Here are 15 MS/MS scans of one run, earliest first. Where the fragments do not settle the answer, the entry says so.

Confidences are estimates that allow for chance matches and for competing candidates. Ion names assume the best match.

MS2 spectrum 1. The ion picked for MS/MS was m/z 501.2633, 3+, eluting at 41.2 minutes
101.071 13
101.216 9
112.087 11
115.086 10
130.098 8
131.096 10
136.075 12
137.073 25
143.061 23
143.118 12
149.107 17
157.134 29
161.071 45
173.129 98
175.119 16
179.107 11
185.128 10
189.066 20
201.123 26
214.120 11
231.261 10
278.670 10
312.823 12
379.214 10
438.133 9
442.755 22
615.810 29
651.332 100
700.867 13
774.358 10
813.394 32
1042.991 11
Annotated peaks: imm. Q at 101.07 | imm. R-NH3 at 112.09 | a2 at 173.13 | y1 at 175.12 | b2 at 201.12 | y4^2 at 278.67 | y7^2 at 442.76 | b12^2 at 615.81 | y12^2 at 651.33 | y13^2 at 700.87
Best candidate: TVASSGDVTQQRPR [0.90]
Monoisotopic mass: 1500.7645 Da
Matched intensity: 49%
Precursor neutral mass: 1500.768 Da
Order not shown by the fragments: A3-D7, V8-Q10, Q11-R12

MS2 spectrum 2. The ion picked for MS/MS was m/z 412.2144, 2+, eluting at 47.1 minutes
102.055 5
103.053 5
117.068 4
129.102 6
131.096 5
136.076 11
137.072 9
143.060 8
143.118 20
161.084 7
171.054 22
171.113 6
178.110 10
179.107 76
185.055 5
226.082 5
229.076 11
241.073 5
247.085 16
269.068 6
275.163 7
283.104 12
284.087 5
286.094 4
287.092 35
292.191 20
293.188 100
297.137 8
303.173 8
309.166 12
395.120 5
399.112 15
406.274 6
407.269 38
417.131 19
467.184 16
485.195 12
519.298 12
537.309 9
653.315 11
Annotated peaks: imm. E at 102.06 | y1-H2O at 129.10 | imm. Y at 136.08 | a2 at 143.12 | b2 at 171.11 | y5 at 653.32
Best candidate: AVVDYEK [0.60]
Precursor neutral mass: 822.414 Da

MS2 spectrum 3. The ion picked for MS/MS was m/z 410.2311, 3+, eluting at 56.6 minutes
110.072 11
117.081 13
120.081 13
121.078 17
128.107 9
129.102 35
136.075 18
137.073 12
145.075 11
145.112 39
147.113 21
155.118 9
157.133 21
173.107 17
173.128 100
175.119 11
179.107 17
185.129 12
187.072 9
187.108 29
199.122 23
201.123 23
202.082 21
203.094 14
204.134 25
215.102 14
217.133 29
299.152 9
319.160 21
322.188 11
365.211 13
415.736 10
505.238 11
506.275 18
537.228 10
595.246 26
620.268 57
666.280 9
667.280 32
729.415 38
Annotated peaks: y1-H2O at 129.10 | y1 at 147.11 | a2 at 157.13 | b2 at 185.13 | y6^2 at 365.21 | y7^2 at 415.74 | y6 at 729.42
Best candidate: IADVTPEVEKK [0.90]
Monoisotopic mass: 1227.6711 Da
Matched intensity: 18%
Precursor neutral mass: 1227.671 Da
Order not shown by the fragments: I1-A2, D3-V4, P6-K10

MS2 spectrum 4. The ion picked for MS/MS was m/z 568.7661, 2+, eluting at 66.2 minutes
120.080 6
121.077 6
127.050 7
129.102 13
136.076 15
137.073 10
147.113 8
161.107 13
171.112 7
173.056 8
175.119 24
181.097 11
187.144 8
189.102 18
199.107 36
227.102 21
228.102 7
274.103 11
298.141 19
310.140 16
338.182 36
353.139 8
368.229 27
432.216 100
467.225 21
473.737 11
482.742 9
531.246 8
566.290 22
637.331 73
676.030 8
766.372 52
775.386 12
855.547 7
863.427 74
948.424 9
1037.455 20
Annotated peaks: imm. Y at 136.08 | AV internal at 171.11 | b2 at 173.06 | y1 at 175.12 | TP-H2O internal at 181.10 | TP internal at 199.11 | PE internal at 227.10 | PE internal isotope at 228.10 | b3 at 274.10 | PEA internal at 298.14 | y2 at 338.18 | y7^2 at 432.22 | y3 at 467.23 | y8-H2O^2 at 473.74 | y8^2 at 482.74 | y9-H2O^2 at 531.25 | y4 at 566.29 | y5 at 637.33 | y6 at 766.37 | y7 at 863.43
Best candidate: GDTPEAVEYR [0.99]
Monoisotopic mass: 1135.5146 Da
Matched intensity: 74%
Precursor neutral mass: 1135.518 Da
Order not shown by the fragments: G1-D2

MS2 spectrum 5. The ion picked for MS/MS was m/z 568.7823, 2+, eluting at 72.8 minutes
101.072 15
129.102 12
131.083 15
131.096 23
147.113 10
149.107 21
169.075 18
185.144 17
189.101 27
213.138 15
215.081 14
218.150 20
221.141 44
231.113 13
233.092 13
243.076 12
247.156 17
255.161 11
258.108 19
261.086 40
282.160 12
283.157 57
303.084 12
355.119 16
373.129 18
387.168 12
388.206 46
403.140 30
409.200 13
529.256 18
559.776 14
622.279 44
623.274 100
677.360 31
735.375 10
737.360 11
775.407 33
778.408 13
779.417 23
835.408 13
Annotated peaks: a1 at 101.07 | y1-H2O at 129.10 | y1 at 147.11 | y2 at 218.15 | b3-NH3 at 387.17 | parent-H2O^2 at 559.78
Best candidate: QFQEALSDAK [0.60]
Precursor neutral mass: 1135.550 Da

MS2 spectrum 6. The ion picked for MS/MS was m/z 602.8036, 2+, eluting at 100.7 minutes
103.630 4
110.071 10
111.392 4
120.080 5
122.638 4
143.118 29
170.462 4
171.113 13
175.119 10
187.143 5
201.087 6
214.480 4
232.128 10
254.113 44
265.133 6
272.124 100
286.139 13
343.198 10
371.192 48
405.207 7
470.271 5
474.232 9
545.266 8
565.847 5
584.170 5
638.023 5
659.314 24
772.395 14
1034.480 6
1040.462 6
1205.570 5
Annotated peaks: imm. F at 120.08 | a2 at 143.12 | b2 at 171.11 | y1 at 175.12 | b3 at 286.14 | y4 at 474.23 | y5 at 545.27 | y6 at 659.31 | y7 at 772.40 | y9 at 1034.48
Best candidate: VADFINAPSDR [0.99]
Monoisotopic mass: 1203.5884 Da
Matched intensity: 31%
Precursor neutral mass: 1203.593 Da
Order not shown by the fragments: V1-A2, P8-D10

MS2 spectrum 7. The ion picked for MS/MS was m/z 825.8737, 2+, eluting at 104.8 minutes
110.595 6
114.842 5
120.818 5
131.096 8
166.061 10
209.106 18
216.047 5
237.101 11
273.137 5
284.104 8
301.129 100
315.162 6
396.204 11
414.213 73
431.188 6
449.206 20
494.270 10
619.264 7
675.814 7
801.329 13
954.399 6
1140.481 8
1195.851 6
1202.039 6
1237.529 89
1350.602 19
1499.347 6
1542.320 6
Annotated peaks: a2 at 273.14 | b2 at 301.13 | b3-H2O at 396.20 | b3 at 414.21 | y4 at 494.27 | y11^2 at 619.26 | y12^2 at 675.81 | y8 at 954.40 | y10 at 1140.48 | y11 at 1237.53 | y12 at 1350.60
Best candidate: YHLPGESEEDFATR [0.90]
Monoisotopic mass: 1649.7322 Da
Matched intensity: 70%
Precursor neutral mass: 1649.733 Da
Order not shown by the fragments: Y1-H2, G5-E6, S7-D10, F11-R14

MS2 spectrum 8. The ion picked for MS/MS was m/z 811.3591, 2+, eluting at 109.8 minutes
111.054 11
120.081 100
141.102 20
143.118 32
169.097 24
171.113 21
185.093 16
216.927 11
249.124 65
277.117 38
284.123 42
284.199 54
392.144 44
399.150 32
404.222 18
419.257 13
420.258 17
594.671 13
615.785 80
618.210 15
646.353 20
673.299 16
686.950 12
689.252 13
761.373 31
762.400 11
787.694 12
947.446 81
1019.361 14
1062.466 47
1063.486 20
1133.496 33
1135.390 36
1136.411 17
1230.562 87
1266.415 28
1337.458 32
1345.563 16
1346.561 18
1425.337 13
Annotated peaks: imm. F at 120.08 | PA-CO internal at 141.10 | PA internal at 169.10 | a2 at 249.12 | b2 at 277.12 | DPA internal at 284.12 | b3 at 392.14 | DPAD internal at 399.15 | y3 at 404.22 | y11^2 at 615.79 | y5 at 646.35 | y12^2 at 673.30 | y6 at 761.37 | y8 at 947.45 | y9 at 1062.47 | y10 at 1133.50 | y11 at 1230.56 | y12 at 1345.56 | y12 isotope at 1346.56
Best candidate: FEDPADGEDELTQR [0.90]
Monoisotopic mass: 1620.6904 Da
Matched intensity: 66%
Precursor neutral mass: 1620.704 Da
Order not shown by the fragments: F1-E2, G7-E8, E10-L11, T12-R14

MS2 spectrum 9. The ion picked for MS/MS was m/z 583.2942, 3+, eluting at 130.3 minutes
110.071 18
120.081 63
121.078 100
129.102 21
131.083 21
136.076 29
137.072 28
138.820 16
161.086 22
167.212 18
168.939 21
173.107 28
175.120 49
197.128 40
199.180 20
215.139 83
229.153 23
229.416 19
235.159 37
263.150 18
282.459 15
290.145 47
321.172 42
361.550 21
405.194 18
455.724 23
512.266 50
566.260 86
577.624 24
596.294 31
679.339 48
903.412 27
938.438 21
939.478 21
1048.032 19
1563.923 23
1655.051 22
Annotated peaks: imm. H at 110.07 | imm. F at 120.08 | y1 at 175.12 | a2 at 215.14 | y2 at 290.15 | b7^2 at 405.19 | y4 at 566.26 | parent-NH3^3 at 577.62 | y9^2 at 596.29 | y5 at 679.34 | b8-H2O at 938.44 | y7 at 939.48
Best candidate: EIADKHDFLIFEDR [0.90]
Monoisotopic mass: 1746.8577 Da
Matched intensity: 42%
Precursor neutral mass: 1746.861 Da
Order not shown by the fragments: E1-K5, H6-D7, F8-L9, F11-E12

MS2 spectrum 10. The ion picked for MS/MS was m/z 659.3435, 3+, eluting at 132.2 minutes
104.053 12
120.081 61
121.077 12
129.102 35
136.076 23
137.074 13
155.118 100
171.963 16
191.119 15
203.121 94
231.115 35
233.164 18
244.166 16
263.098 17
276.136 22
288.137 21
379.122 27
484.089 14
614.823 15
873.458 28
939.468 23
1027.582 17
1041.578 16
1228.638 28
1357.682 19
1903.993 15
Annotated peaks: imm. M at 104.05 | imm. F at 120.08 | y1-H2O at 129.10 | a2 at 203.12 | b2 at 231.12 | b3 at 288.14 | y12^2 at 614.82 | y17^2 at 873.46 | y9 at 1027.58 | y12 at 1228.64 | y13 at 1357.68
Best candidate: VMGAFLEGGSPDENKLIAK [0.90]
Monoisotopic mass: 1975.0085 Da
Matched intensity: 51%
Precursor neutral mass: 1975.009 Da
Order not shown by the fragments: V1-M2, A4-L6, G8-S10, P11-K19

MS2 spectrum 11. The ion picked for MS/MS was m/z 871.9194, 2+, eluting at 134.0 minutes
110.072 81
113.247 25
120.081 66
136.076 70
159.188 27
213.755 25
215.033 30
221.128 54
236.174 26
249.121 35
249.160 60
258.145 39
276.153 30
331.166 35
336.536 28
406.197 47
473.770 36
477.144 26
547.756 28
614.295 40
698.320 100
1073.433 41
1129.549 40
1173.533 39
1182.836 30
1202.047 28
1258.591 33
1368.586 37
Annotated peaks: imm. H at 110.07 | imm. F at 120.08 | imm. Y at 136.08 | a2 at 221.13 | b2 at 249.12 | y2-H2O at 258.15 | y2 at 276.15 | b5 at 614.30 | y11^2 at 698.32 | y9 at 1129.55 | y10 at 1258.59 | b11 at 1368.59
Best candidate: TFVHESIYDEFVEK [0.90]
Monoisotopic mass: 1741.8199 Da
Matched intensity: 54%
Precursor neutral mass: 1741.824 Da
Order not shown by the fragments: T1-F2, S6-F11, E13-K14

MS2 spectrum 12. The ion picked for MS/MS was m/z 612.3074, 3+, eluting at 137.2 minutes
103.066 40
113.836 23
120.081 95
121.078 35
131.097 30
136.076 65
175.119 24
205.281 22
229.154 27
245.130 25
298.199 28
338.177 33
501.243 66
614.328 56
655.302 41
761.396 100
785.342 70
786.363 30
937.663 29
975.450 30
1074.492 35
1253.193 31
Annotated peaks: imm. F at 120.08 | imm. Y at 136.08 | y1 at 175.12 | y2 at 338.18 | y3 at 501.24 | y4 at 614.33 | y5 at 761.40 | b8 at 975.45 | b9 at 1074.49
Best candidate: IENKPDDYVFIYYR [0.90]
Monoisotopic mass: 1833.8938 Da
Matched intensity: 54%
Precursor neutral mass: 1833.900 Da
Order not shown by the fragments: I1-Y8

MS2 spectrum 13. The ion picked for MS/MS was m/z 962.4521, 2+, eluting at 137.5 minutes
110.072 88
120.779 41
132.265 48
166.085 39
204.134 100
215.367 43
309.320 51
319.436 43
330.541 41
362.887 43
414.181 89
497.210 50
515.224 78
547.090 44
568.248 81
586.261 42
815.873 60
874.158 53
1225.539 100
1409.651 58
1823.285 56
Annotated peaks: imm. H at 110.07 | y2 at 204.13 | b3 at 414.18 | b4-H2O at 497.21 | b4 at 515.22 | b5-H2O at 568.25 | b5 at 586.26 | y14-NH3^2 at 815.87 | y10 at 1225.54 | y12 at 1409.65
Best candidate: EFHTAISETFNQWEGK [0.90]
Monoisotopic mass: 1922.8799 Da
Matched intensity: 60%
Precursor neutral mass: 1922.890 Da
Order not shown by the fragments: E1-H3, S7-E14, G15-K16

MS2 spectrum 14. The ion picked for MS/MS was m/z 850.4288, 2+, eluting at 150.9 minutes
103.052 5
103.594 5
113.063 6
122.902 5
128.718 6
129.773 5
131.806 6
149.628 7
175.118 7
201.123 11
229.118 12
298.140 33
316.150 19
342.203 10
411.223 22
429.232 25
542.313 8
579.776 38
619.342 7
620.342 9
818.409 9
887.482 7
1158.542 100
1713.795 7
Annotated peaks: y1 at 175.12 | a2 at 201.12 | b2 at 229.12 | b3-H2O at 298.14 | b3 at 316.15 | b4-H2O at 411.22 | b4 at 429.23 | b5 at 542.31 | y11^2 at 579.78 | y11 at 1158.54
Best candidate: DLSLLPGGDQTEIGER [0.90]
Monoisotopic mass: 1698.8424 Da
Matched intensity: 75%
Precursor neutral mass: 1698.843 Da
Order not shown by the fragments: D1-L2, P6-E15

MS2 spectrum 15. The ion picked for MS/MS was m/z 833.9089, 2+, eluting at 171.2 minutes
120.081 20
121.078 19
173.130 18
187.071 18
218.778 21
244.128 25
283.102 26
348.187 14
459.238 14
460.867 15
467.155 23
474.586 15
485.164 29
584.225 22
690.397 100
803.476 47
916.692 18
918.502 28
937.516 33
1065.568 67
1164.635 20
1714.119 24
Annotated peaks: imm. F at 120.08 | b2 at 187.07 | b3-H2O at 283.10 | b5-H2O at 485.16 | b6-H2O at 584.23 | y6 at 690.40 | y7 at 803.48 | y8 at 918.50 | y9 at 1065.57 | y10 at 1164.64
Best candidate: EGNSDVFDIPSFIAR [0.90]
Monoisotopic mass: 1665.7999 Da
Matched intensity: 61%
Precursor neutral mass: 1665.803 Da
Order not shown by the fragments: E1-G2, N3-D5, P10-R15

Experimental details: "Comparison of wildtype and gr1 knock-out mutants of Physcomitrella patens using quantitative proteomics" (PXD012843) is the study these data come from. The sample analysed here came from Physcomitrium patens. Experimental condition: material: protonema; treatment: low light; mixed genotypes: wild type background (plastid roGFP2 sensor line) and gr1 knockout. Digestion of the proteins employed trypsin. The peptide ions were fragmented by HCD; the mass spectrometer was Q Exactive.